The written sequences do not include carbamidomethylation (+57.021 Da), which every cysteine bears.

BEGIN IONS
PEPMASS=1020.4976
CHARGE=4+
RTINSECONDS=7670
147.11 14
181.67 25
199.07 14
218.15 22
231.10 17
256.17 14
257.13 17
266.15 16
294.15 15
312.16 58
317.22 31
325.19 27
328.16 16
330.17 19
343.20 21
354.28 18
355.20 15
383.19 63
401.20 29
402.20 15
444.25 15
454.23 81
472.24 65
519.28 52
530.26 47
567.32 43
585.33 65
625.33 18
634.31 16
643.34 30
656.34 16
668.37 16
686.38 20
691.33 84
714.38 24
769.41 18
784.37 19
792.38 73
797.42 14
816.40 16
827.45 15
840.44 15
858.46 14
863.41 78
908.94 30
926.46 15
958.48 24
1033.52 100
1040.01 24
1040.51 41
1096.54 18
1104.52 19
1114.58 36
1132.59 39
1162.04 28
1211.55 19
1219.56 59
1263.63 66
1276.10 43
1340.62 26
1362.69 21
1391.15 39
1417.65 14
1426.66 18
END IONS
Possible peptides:
- ESLAAITTAQQLATELDDEYVSTEHVMVGLATGDSDVAK (99%)
Calculated monoisotopic mass: 4077.9576 Da
Cleavages seen: 29 of 38
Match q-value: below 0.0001
Protein's organism: Mycobacterium tuberculosis
Precursor neutral mass: 4077.961 Da
Order not shown by the fragments: E1-L3, T8-A9, S22-H25, G29-L30, S35-D36
Ion assignments:
y1+ 147.11
b2-H2O+ 199.07
y2+ 218.15
internal TE 231.10
internal LAA 256.17
internal QQ 257.13
b3-H2O+ 312.16
y3+ 317.22
internal AQQ 328.16
b3+ 330.17
internal SLAA 343.20
b4-H2O+ 383.19
b4+ 401.20
internal TTAQ 402.20
a5+ 444.25
b5-H2O+ 454.23
b5+ 472.24
y5+ 519.28
b6-H2O+ 567.32
b6+ 585.33
y6+ 634.31
b7-H2O+ 668.37
b7+ 686.38
y7+ 691.33
b8-H2O+ 769.41
y8+ 792.38
b9-H2O+ 840.44
b9+ 858.46
y9+ 863.41
y18++ 908.94
y19++ 958.48
y11+ 1033.52
y20++ 1040.01
y20++ 13C 1040.51
y21++ 1104.52
b11+ 1114.58
y12+ 1132.59
y22++ 1162.04
y23++ 1219.56
y13+ 1263.63
y24++ 1276.10
y25++ 1340.62
y14+ 1362.69
y26++ 1391.15
y27-H2O++ 1417.65
y27++ 1426.66

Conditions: The analysed material came from Mycobacterium tuberculosis H37Rv. The proteins had been digested by trypsin. Data acquired on Orbitrap Eclipse.